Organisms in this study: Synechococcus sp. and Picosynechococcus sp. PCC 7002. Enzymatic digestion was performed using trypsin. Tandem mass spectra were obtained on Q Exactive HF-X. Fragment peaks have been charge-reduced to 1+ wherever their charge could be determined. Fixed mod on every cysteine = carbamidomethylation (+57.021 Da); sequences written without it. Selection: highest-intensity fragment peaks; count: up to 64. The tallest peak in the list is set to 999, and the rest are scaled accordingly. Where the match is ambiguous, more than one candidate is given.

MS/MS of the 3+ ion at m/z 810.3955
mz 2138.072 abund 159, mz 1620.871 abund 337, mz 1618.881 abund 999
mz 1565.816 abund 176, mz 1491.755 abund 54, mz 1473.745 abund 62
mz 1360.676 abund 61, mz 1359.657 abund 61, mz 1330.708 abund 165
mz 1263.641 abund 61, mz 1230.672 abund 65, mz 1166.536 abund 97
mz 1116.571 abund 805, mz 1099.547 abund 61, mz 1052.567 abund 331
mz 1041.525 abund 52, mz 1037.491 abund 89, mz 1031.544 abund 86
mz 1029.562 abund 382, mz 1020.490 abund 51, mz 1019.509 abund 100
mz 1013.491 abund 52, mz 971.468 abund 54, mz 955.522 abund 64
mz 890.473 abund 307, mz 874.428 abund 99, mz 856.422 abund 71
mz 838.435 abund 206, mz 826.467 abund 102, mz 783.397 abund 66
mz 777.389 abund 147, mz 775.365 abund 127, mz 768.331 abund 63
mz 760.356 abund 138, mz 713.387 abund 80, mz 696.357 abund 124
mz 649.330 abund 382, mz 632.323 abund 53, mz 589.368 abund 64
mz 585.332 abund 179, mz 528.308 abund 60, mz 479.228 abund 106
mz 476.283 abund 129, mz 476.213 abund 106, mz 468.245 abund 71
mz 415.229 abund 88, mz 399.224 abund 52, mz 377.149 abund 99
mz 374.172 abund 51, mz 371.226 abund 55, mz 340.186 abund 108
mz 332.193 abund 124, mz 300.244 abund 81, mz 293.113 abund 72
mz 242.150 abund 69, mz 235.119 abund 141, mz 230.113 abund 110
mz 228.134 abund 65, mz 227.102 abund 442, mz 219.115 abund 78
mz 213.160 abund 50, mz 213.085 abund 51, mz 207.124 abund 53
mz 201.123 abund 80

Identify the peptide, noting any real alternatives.
ADLVTQM(+15.99)VYEFPELQGIM(+15.99)GQK [very strong]

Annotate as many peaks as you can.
[(332.193, "y3"), (479.228, "y4"), (649.330, "y6"), (777.389, "y7"), (890.473, "y8"), (1019.509, "y9"), (1116.571, "y10"), (1263.641, "y11"), (632.323, "y11²⁺"), (399.224, "b4"), (775.365, "b7"), (874.428, "b8"), (1037.491, "b9"), (1166.536, "b10"), (415.229, "y4-CH4SO"), (585.332, "y6-CH4SO"), (760.356, "y7-NH3"), (955.522, "y9-CH4SO"), (1052.567, "y10-CH4SO"), (1099.547, "y10-NH3"), (856.422, "b8-H2O"), (371.226, "a4"), (340.186, "int(PEL)"), (374.172, "int(EFP)"), (377.149, "int(TQM(+15.99))"), (468.245, "int(PELQ)"), (476.213, "int(VTQM(+15.99))")]

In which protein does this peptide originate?
Glycine--tRNA ligase beta subunit (glyS, B1XK79, Picosynechococcus sp.), residues 400 to 420.

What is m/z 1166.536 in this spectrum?
At m/z 1166.536: b10, corresponding to the first 10 residues (ADLVTQMVYE), charge 1+.

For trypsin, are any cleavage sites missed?
No missed cleavages.